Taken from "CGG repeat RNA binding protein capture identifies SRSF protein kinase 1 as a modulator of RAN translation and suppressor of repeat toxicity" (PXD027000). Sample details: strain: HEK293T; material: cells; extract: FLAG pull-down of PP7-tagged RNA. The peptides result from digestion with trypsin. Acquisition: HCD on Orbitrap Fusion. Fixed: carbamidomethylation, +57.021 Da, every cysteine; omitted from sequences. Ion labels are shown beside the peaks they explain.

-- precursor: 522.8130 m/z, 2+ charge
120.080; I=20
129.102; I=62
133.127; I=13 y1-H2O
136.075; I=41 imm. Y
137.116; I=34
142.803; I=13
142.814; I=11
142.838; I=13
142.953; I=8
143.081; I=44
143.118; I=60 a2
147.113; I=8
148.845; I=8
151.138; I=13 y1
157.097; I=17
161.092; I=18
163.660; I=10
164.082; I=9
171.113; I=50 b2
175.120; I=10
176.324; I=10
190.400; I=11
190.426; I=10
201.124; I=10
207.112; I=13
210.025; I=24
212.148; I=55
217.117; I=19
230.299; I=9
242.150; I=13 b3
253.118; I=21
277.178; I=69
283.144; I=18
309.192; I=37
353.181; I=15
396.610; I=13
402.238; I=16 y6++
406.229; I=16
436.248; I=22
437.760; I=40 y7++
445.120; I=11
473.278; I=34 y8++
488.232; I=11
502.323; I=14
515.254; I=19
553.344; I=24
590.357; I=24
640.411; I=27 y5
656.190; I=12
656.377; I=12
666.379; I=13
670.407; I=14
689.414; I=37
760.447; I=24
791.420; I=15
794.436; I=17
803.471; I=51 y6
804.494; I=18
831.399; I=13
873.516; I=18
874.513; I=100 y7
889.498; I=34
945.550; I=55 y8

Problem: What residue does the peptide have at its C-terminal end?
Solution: Lysine, K.

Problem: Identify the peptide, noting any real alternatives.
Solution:
1. VAAYDK[+4.0251]LEK[+4.0251], 98%

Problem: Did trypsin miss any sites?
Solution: No missed sites.

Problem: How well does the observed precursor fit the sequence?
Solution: With a calculated m/z of 522.8124, the error comes to +1.1 ppm.

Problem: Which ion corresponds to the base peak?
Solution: The peak at m/z 874.513 belongs to y7, i.e. the last 7 residues (AYDKLEK), charge 1+.

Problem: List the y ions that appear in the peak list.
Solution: y1, y5, y6, y7 and y8.